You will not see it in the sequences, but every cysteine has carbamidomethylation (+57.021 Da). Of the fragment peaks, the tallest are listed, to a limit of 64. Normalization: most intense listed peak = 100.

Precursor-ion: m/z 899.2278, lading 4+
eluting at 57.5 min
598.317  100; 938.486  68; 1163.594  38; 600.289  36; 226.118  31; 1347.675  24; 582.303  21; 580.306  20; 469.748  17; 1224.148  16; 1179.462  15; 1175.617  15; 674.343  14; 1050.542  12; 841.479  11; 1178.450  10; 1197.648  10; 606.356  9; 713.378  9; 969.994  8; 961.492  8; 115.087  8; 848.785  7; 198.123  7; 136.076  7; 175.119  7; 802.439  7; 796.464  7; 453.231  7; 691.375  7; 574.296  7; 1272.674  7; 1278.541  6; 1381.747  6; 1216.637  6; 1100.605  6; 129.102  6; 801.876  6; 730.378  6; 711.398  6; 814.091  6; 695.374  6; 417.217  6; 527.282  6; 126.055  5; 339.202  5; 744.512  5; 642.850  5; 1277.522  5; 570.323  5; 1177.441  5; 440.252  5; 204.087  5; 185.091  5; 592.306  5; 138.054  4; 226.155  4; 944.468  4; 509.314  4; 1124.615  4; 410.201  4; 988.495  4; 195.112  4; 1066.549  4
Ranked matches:
- [Gln->pyro-Glu]-QVEIPKDVSAPPPVSKPPAPTQPSPQPQIPCPAR (0.90)
Matched intensity: 70%
From protein: Pyruvate dehydrogenase protein X component, mitochondrial (Pdhx, Q8BKZ9)
Organism: Mus musculus
Neutral mass: 3592.882 Da
Residues the ladder does not order: Q1-I4, P5-A10, P13-K16, P17-Q22, P23-S24, P27-Q28, P30-A33
Fragment assignments:
598.317  100 int PKDVSA; 938.486  68 y8; 1163.594  38 y10; 600.289  36 y5; 226.118  31 int QP; 1347.675  24 y12; 582.303  21 y10++; 580.306  20 unassigned; 469.748  17 y8++; 1224.148  16 y23++; 1179.462  15 unassigned; 1175.617  15 y22++; 674.343  14 y12++; 1050.542  12 b10; 841.479  11 unassigned; 1178.450  10 unassigned; 1197.648  10 unassigned; 606.356  9 int PPPVSK; 713.378  9 y6; 969.994  8 y18++; 961.492  8 b9-H2O; 115.087  8 unassigned; 848.785  7 y24+++; 198.123  7 int QP-CO; 136.076  7 unassigned; 175.119  7 y1; 802.439  7 unassigned; 796.464  7 unassigned; 453.231  7 b4; 691.375  7 unassigned; 574.296  7 b11++; 1272.674  7 y24++; 1278.541  6 unassigned; 1381.747  6 unassigned; 1216.637  6 unassigned; 1100.605  6 unassigned; 129.102  6 unassigned; 801.876  6 unassigned; 730.378  6 unassigned; 711.398  6 unassigned; 814.091  6 unassigned; 695.374  6 unassigned; 417.217  6 unassigned; 527.282  6 int PKDVS; 126.055  5 unassigned; 339.202  5 int PQI; 744.512  5 unassigned; 642.850  5 unassigned; 1277.522  5 unassigned; 570.323  5 unassigned; 1177.441  5 unassigned; 440.252  5 int PKDV; 204.087  5 unassigned; 185.091  5 int PS; 592.306  5 int PPAPTQ; 138.054  4 unassigned; 226.155  4 int PK; 944.468  4 unassigned; 509.314  4 int PPVSK; 1124.615  4 unassigned; 410.201  4 int QPSP; 988.495  4 unassigned; 195.112  4 int PP; 1066.549  4 y9

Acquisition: Species listed for the study: Mus musculus and Rattus norvegicus. Experimental condition: material: brain plasma membrane-enriched fraction; genotype: TRPC1 knockout; treatment: affinity purification with anti-TRPC1 antibodies (1A+1B); extract: solubilised in ComplexioLyte CL-91. Digestion protease: trypsin.